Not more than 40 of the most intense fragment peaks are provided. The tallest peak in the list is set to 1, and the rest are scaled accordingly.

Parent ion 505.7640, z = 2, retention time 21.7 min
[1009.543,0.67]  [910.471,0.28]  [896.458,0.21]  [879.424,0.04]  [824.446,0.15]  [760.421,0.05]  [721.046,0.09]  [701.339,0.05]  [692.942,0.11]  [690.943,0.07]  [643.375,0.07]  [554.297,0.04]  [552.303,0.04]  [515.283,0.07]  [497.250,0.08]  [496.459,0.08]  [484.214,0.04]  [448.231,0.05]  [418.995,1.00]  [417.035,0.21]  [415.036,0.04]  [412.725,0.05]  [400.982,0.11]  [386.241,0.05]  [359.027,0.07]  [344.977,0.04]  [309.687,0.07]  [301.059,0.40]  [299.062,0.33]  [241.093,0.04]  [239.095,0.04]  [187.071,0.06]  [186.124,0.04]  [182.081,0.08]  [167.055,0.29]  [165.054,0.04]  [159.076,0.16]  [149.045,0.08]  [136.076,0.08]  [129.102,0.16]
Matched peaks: a2 at 159.076, y7 at 824.446, y1 at 182.081, parent-NH3++ at 497.250, immonium Y at 136.076, b2 at 187.071, b7 at 701.339, y7++ at 412.725, b6-H2O at 554.297, y4 at 552.303
Top candidate: DASGKIEKY
How sure: probable
Molecular formula: C44H71N11O16; Share of listed intensity explained: 14%; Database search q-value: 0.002; Order not shown by the fragments: D1-A2, S3-K5, I6-E7

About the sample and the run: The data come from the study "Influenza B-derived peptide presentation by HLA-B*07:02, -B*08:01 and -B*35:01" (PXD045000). Species of origin: Homo sapiens. Recorded for this sample: strain: C1R.B*35:01; material: B-lymphoblastoid cells; genotype: transfected with HLA-B*35:01; treatment: uninfected; extract: HLA class I peptides immunopurified with W6/32 antibody; fraction: pool 7. Data were acquired on peptides that had not been treated with a protease. Recorded on Q Exactive.